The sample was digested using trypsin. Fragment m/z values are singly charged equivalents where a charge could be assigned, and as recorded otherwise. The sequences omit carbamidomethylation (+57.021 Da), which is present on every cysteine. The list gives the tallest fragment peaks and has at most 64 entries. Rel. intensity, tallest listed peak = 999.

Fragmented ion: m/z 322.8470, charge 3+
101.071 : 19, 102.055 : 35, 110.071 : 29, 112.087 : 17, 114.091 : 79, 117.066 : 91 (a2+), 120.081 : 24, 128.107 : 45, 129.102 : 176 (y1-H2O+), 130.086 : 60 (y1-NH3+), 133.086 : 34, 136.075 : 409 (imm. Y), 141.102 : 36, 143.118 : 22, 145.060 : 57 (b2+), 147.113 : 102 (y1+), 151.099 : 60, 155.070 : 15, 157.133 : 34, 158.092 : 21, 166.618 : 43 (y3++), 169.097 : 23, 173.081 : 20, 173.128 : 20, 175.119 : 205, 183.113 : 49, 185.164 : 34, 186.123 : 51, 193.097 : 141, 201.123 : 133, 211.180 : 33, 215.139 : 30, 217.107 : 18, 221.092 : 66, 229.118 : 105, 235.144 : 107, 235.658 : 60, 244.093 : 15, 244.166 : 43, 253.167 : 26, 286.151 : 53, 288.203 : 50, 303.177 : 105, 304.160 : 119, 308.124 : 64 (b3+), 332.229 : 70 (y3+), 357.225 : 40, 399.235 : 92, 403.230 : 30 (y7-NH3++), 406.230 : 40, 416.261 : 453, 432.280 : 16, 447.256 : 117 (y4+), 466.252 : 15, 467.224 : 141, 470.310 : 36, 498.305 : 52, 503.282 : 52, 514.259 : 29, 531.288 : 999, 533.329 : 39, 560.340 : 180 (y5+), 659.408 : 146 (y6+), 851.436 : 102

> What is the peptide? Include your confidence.
* SGYVLDGKK | 99%

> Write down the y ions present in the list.
y1, y3, y4, y5 and y6.

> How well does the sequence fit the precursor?
That is an error of +1.0 ppm, since the calculated m/z is 322.8467.

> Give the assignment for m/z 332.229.
At m/z 332.229: y3+, corresponding to the last 3 residues (GKK), charge 1+.

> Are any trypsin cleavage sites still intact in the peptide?
The enzyme failed to cut after K8, giving a count of 1.